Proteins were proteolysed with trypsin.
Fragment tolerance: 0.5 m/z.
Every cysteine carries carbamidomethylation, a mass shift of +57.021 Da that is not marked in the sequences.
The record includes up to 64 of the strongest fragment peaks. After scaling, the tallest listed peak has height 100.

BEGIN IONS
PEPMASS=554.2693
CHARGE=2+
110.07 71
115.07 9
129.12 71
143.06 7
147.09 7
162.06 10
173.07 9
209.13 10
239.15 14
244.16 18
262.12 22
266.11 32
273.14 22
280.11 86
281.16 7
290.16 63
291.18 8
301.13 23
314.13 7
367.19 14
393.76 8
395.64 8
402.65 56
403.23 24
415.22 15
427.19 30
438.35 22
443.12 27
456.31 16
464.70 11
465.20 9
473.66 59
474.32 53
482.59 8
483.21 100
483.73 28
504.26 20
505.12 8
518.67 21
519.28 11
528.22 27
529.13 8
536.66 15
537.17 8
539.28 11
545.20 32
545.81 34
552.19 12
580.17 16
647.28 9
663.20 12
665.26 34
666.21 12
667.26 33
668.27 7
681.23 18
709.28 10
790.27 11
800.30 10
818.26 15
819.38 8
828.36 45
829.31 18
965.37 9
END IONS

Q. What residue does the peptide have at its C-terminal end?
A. E, glutamate.

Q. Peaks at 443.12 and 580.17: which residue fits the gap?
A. Gap: 137.05 | Match: histidine (H) | Residue mass: 137.06

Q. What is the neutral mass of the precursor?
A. It is 1106.524 Da, since (m/z − 1.00728) × 2 gives that value.

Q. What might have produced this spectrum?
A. AAHYHTHKE(me)
Confidence in the match: strong

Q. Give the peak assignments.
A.
- 110.07: immonium H
- 115.07: a2
- 143.06: b2
- 162.06: y1
- 262.12: b3-H2O
- 273.14: y2-NH3
- 280.11: b3
- 290.16: y2
- 427.19: y3
- 443.12: b4
- 473.66: b8²⁺
- 483.21: y7²⁺
- 518.67: y8²⁺
- 528.22: y4
- 529.13: y4+i
- 545.20: p-H2O²⁺
- 552.19: a5
- 580.17: b5
- 647.28: y5-H2O
- 663.20: b6-H2O
- 665.26: y5
- 666.21: y5+i
- 681.23: b6
- 800.30: b7-H2O
- 818.26: b7
- 819.38: b7+i
- 828.36: y6
- 829.31: y6+i
- 965.37: y7

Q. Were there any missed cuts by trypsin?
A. It contains 1, located after K8.

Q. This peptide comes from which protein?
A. Protein S100-A12 (S100A12, P80511), residues 84 to 92.

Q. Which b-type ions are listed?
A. b2, b3, b4, b5, b6, b7 and b8.